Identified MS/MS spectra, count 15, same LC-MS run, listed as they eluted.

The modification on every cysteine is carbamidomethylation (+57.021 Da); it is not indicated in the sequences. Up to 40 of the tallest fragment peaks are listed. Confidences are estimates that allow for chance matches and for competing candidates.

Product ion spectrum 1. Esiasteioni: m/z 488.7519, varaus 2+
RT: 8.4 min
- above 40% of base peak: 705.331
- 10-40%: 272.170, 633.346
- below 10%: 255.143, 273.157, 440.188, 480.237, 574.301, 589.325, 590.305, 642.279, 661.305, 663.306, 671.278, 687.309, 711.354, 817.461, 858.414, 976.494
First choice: TFANRDPR [0.90]
Matched peaks: y2 +PR = 272.170, b5 = 590.305, b6 +D = 705.331, y2-NH3 = 255.143, y6-NH3 = 711.354, y7-NH3 = 858.414, b6-H2O = 687.309, parent-NH3++ = 480.237, parent = 976.494

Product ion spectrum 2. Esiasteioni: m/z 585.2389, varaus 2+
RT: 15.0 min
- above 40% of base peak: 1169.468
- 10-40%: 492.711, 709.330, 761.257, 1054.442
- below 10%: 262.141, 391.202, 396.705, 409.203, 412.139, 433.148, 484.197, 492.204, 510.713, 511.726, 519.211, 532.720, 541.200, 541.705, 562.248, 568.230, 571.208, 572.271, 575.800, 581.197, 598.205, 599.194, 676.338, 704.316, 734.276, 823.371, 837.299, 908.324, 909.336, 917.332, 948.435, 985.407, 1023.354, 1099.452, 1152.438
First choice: DACNHYFDK [0.99]
Matched peaks: y2 +DK = 262.141, y3 +F = 409.203, y4 +Y = 572.271, y5 +H = 709.330, y6 +N = 823.371, y7++ +C = 492.204, y8 +A = 1054.442, b5 = 598.205, b6 +Y = 761.257, b7 +F = 908.324, b8 +D = 1023.354, y3-H2O = 391.202, y8-NH3++ = 519.211, parent = 1169.468, int(CNH) = 412.139

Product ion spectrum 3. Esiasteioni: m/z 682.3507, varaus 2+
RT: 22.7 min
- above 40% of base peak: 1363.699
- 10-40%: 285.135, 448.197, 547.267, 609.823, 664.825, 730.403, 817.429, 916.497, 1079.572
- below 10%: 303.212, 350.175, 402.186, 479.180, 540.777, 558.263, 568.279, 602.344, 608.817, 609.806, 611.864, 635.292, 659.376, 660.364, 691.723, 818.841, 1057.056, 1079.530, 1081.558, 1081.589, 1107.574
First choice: FHYVSAGMPAKR [0.99]
Matched peaks: y2 +KR = 303.212, y5 +MPA = 602.344, y6 +G = 659.376, y7 +A = 730.403, y8 +S = 817.429, y9 +V = 916.497, y10 +Y = 1079.572, y11++ +H = 608.817, b2 +FH = 285.135, b3 +Y = 448.197, b4 +V = 547.267, parent = 1363.699

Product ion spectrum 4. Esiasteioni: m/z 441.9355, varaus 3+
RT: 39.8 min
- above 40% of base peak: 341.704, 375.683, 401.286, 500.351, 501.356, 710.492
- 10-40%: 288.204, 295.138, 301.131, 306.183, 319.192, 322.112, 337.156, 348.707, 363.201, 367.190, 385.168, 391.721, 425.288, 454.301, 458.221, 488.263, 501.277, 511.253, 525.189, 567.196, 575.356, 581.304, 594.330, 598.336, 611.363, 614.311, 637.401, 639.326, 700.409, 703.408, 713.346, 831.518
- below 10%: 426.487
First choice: NAHYKPIVLLR [0.90]
Matched peaks: y2 +LR = 288.204, y3 +L = 401.286, y4 +V = 500.351, y6 +PI = 710.492, b5 = 614.311

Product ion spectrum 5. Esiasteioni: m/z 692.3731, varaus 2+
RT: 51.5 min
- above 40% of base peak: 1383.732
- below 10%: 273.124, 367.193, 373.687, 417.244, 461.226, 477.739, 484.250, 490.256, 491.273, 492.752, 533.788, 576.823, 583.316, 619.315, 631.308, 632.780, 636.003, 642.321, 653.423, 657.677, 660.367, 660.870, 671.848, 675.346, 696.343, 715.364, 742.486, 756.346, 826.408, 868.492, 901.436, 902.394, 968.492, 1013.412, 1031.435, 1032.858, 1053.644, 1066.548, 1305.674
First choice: HEM[+15.9949]LDIVIVNGK [0.90]
Matched peaks: y4 = 417.244, y7 +IVI = 742.486, b8++ = 484.250, b9 +V = 1066.548, b9++ = 533.788, b11++ +NG = 619.315, parent-CH4SO++ = 660.367, parent = 1383.732, parent-CH4SO++ isotope = 660.870

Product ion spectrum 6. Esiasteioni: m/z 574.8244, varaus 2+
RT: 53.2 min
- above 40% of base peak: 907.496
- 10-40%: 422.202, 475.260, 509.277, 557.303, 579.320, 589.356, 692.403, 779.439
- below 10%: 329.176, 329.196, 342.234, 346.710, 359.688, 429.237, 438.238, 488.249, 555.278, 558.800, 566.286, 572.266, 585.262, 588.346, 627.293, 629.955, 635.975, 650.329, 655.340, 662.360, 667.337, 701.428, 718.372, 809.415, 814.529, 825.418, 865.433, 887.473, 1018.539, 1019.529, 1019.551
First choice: LQGASISFVAR [0.90]
Matched peaks: y5 = 579.320, y6 +I = 692.403, y6++ = 346.710, y7 +S = 779.439, y9 +GA = 907.496, y4-NH3 = 475.260, y10-NH3 = 1018.539, y10-H2O++ = 509.277, y10-NH3 isotope = 1019.551

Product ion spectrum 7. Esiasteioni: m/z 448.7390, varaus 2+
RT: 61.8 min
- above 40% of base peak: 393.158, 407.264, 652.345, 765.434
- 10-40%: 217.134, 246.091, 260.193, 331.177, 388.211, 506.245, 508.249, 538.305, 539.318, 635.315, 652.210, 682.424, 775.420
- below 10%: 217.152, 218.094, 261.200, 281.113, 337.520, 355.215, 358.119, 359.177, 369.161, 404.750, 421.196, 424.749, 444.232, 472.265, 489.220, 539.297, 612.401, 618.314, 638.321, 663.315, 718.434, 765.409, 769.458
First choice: MINMFIK [0.99]
Matched peaks: y2 +IK = 260.193, y3 +F = 407.264, y4 +M = 538.305, y5 +N = 652.345, y6 +I = 765.434, b3 +MIN = 359.177, y5-NH3 = 635.315, a2 = 217.134, a3 = 331.177, int(NM-CO) = 218.094, int(NM) = 246.091, int(NMF) = 393.158, int(INMF) = 506.245

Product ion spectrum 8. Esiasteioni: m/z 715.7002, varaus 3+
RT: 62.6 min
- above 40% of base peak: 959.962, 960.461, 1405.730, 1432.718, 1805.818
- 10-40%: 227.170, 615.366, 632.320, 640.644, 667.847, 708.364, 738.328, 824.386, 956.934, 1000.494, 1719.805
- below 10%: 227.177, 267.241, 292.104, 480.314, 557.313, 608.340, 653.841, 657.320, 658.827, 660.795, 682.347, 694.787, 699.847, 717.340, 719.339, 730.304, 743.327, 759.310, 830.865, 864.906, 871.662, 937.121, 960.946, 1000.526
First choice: LLLSANGYHEIGM[+15.9949]DHFALK [0.90]
Matched peaks: y5 = 615.366, y11++ = 657.320, y14++ +NGY = 824.386, y16 +SA = 1805.818, y17++ +L = 959.962, b2 +LL = 227.177, b13++ = 708.364, b5-H2O = 480.314, b13-NH3++ = 699.847, y17++ isotope = 960.461

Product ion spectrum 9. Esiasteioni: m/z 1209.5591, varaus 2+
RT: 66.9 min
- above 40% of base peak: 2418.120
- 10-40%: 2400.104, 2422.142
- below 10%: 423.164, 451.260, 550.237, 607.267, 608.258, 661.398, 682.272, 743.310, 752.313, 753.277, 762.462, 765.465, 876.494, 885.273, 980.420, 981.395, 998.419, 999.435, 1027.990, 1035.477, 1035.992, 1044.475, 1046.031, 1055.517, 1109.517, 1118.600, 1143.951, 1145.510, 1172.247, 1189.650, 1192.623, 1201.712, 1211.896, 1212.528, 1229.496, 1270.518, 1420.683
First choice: NSFGGSGYDIACAQNNTPILYR [0.90]
Matched peaks: y3 +LYR = 451.260, y5 +PI = 661.398, y6 +T = 762.462, y7 +N = 876.494, y9 +QN = 1118.600, y10 +A = 1189.650, y12 +AC = 1420.683, y19++ = 1035.477, b10 = 998.419, b12 +AC = 1229.496, b8-H2O = 752.313, b8-NH3 = 753.277, b10-H2O = 980.420, b10-NH3 = 981.395, parent = 2418.120

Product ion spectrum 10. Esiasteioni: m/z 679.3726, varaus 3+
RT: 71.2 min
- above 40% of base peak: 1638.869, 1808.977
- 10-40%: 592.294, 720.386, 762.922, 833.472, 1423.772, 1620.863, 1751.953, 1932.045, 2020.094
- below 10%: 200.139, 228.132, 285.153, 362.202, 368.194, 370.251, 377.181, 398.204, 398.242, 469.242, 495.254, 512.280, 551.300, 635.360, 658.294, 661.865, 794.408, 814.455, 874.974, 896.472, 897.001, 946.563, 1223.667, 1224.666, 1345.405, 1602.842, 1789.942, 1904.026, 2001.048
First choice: NLGLNTTVNYILKTENTK [0.99]
Matched peaks: y3 +NTK = 362.202, y5 +TE = 592.294, y6 +K = 720.386, y7 +L = 833.472, y8 +I = 946.563, y10 +NY = 1223.667, y11++ +V = 661.865, y12 +T = 1423.772, y13++ +T = 762.922, y14 +N = 1638.869, y15 +L = 1751.953, y16 +G = 1808.977, b2 +NL = 228.132, b3 +G = 285.153, b4 +L = 398.242, b5 +N = 512.280, y14-H2O = 1620.863, y16-NH3++ = 896.472, y17-H2O = 1904.026, b5-NH3 = 495.254, a2 = 200.139, int(VNY) = 377.181

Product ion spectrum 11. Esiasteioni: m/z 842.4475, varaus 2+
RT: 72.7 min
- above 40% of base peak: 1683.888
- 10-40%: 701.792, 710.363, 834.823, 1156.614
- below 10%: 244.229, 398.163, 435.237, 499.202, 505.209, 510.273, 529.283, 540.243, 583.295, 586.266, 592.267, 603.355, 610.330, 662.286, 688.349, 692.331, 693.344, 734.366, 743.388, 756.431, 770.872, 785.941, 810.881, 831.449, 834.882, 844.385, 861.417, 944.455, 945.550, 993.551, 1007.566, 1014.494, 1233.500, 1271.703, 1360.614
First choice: DGNKLYVIAQFYPR [0.90]
Matched peaks: y3 +YPR = 435.237, y5 +QF = 710.363, y8 +VIA = 993.551, y9 +Y = 1156.614, y12++ +NKL = 756.431, y5-NH3 = 693.344, b4-NH3 = 398.163, b5-H2O = 510.273, parent = 1683.888

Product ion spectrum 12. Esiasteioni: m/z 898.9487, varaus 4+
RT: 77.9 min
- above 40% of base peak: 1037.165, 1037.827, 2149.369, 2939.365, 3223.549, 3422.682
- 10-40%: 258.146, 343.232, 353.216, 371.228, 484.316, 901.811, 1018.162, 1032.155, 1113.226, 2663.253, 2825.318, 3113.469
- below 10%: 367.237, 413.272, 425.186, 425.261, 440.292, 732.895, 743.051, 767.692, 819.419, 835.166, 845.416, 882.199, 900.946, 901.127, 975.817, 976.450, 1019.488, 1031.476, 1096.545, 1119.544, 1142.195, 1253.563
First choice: AVSLIGINYFNYDQVIDKDKDNFTDVTLSER [0.90]
Matched peaks: y7 = 819.419, y19++ = 1119.544, y23 = 2825.318, y24 +N = 2939.365, y25+++ +I = 1018.162, y26+++ +G = 1037.165, y29 +SLI = 3422.682, b3 +AVS = 258.146, b4 +L = 371.228, b5 +I = 484.316, b4-H2O = 353.216, a4 = 343.232

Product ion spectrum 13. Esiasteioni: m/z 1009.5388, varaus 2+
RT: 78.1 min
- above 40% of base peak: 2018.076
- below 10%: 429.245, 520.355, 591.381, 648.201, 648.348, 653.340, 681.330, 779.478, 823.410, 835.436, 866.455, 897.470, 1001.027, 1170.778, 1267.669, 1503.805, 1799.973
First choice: AFPLSHVNPFESTAFLIK [0.90]
Matched peaks: y4 = 520.355, y5 +A = 591.381, y7 +ST = 779.478, y16 = 1799.973, b4 = 429.245, b6 +SH = 653.340, b8 +VN = 866.455, b15++ = 823.410, parent-NH3++ = 1001.027, parent = 2018.076

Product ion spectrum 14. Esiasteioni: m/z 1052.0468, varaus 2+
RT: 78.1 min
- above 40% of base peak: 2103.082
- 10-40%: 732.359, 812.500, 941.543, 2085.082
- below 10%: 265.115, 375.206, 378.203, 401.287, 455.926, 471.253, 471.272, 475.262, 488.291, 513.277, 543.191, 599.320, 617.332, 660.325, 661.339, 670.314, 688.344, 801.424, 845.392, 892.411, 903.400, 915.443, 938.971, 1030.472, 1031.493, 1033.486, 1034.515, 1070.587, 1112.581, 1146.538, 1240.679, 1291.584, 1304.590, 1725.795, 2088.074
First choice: QVFLEDMGLEEPGASVLIR [0.99]
Matched peaks: y3 +LIR = 401.287, y8 = 812.500, y9 +E = 941.543, y9++ = 471.272, y10 +E = 1070.587, y12 +GL = 1240.679, b3 +QVF = 375.206, b4 +L = 488.291, b5 +E = 617.332, b6 +D = 732.359, b9 +MGL = 1033.486, b11 +EE = 1291.584, b4-NH3 = 471.253, b5-H2O = 599.320, b7-H2O = 845.392, b8-NH3 = 903.400, parent = 2103.082
Probably co-isolated: TYLYFICIDDPEVNVSR, charge 2, m/z 1052.51; its peaks: b3 = 378.203, y4 = 475.262, b6 = 801.424, b10 = 1304.590

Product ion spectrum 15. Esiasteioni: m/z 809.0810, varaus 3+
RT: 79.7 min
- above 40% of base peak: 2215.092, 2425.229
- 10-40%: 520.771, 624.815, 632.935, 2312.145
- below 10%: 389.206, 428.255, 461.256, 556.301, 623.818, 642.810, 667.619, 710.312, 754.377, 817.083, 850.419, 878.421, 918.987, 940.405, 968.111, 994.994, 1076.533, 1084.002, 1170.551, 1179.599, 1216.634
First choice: LPPEANLMATAHYLEALEWQK [0.90]
Matched peaks: y3 +WQK = 461.256, y9 = 1179.599, y17++ = 994.994, y19 +PE = 2215.092, y20 +P = 2312.145, b12++ = 623.818, parent = 2425.229

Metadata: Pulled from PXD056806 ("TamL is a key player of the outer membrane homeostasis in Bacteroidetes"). The sample analysed here came from Flavobacterium johnsoniae. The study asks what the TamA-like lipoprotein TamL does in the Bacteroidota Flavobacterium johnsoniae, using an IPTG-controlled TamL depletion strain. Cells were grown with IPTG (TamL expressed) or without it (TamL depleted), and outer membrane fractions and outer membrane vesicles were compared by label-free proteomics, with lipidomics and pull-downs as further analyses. Experimental condition: medium: CYE medium. Peptides were generated by digestion with trypsin. The data come from timsTOF Pro.